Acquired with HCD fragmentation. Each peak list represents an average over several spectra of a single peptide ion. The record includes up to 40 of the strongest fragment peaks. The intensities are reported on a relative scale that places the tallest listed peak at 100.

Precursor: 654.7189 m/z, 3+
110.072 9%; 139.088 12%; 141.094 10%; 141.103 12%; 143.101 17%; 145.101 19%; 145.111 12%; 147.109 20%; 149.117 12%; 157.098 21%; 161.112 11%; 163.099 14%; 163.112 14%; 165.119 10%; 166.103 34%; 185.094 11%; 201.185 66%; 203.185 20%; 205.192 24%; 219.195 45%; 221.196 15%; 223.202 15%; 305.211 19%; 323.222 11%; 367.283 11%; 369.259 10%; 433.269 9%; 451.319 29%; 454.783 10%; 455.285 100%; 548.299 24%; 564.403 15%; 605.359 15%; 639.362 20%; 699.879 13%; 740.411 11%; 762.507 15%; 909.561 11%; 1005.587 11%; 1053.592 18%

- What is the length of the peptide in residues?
  Its length is 9 residues.

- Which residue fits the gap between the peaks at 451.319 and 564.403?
  Observed difference: 113.084. Matching residue: leucine or isoleucine (L/I). Residue mass: 113.084.

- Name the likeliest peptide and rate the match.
    (itraq8)-K(itraq8)GDPNYDIK(itraq8) - 99%

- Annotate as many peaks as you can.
  455.285 -> b_3 2+ | 451.319 -> y_1 | 305.211 -> whole tag | 1053.592 -> y_6 | 564.403 -> y_2 | 699.879 -> b_7 2+ | 909.561 -> b_3 | 369.259 -> b_1 2+

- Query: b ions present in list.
  b1, b3 and b7.

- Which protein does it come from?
  Anaerobic ribonucleoside-triphosphate reductase (nrdD, P28903), residues 342 to 350.